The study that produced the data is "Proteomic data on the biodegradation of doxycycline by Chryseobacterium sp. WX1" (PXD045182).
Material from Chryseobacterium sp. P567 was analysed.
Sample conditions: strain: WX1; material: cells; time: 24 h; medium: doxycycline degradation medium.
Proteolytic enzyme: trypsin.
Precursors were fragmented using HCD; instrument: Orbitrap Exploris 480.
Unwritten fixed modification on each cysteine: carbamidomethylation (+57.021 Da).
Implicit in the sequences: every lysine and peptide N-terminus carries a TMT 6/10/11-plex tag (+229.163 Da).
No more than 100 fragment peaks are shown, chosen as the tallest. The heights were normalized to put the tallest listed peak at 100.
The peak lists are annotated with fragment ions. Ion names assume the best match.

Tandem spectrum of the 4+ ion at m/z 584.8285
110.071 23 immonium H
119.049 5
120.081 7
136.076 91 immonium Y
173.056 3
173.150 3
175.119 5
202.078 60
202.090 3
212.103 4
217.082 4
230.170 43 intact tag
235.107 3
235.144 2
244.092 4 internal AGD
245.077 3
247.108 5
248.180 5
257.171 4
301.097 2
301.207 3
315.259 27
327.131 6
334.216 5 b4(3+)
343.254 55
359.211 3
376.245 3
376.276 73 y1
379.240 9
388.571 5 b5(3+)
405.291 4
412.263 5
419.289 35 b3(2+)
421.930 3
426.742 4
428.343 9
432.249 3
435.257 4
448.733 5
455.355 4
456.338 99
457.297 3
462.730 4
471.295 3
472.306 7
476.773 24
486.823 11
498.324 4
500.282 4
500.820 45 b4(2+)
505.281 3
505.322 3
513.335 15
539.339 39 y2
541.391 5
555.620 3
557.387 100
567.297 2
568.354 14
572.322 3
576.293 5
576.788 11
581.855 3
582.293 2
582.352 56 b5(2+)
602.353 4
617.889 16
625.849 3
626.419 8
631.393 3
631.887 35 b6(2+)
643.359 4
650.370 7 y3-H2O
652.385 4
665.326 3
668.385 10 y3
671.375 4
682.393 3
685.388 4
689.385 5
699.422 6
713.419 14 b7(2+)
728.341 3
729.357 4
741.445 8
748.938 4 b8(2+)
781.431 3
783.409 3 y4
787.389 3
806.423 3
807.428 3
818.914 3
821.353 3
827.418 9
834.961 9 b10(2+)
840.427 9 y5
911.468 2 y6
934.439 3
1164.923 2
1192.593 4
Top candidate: KIHYYVYAGDEYK
Chance of being right: 0.60
Competing matches: KLHYYVYAGDEYK (confidence 0.35)
Mass alone cannot separate the I and L versions.
Neutral mass: 2335.285 Da